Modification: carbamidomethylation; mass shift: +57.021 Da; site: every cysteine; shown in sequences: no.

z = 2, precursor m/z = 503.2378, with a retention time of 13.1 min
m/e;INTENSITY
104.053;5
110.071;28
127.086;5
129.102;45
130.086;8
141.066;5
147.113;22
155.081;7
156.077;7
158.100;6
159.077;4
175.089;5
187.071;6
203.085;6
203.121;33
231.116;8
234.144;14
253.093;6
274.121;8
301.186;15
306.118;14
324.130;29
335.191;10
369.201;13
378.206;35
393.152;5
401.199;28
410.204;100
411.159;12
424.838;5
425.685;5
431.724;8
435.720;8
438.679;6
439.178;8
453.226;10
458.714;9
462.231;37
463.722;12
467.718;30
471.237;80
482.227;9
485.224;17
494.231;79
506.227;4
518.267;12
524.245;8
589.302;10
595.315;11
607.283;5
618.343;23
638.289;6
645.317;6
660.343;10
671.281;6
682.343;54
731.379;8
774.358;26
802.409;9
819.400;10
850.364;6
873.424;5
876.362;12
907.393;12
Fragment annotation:
147.11	y1 +K
234.14	y2 +S
335.19	y3 +T
482.23	y4 +M(+15.99)
595.32	y5 +L
682.34	y6 +S
819.40	y7 +H
410.20	y7++
467.72	y8++ +D
187.07	b2 +AD
324.13	b3 +H
411.16	b4 +S
524.25	b5 +L
671.28	b6 +M(+15.99)
129.10	y1-H2O
130.09	y1-NH3
618.34	y6-CH4SO
378.21	y7-CH4SO++
401.20	y7-H2O++
435.72	y8-CH4SO++
458.71	y8-H2O++
306.12	b3-H2O
393.15	b4-H2O
607.28	b6-CH4SO
159.08	a2
471.24	precursor-CH4SO++
494.23	precursor-H2O++
253.09	int(DH)
485.22	int(HSLM(+15.99))
104.05	immonium M
110.07	immonium H
Candidates, best first:
* ADHSLM(+15.99)TSK [99%]
Elemental formula: C40H68N12O16S | Share of listed intensity explained: 68% | Cleavages seen: 8 of 8 | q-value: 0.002 | Termini: one end was not made by the enzyme | Residues whose order the peaks leave open: none

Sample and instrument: Sample details: run type: standard; material: synthetic tryptic peptide pool. Acquisition details: instrument Orbitrap Fusion ETD, fragmentation HCD. Origin: chemical peptide synthesis.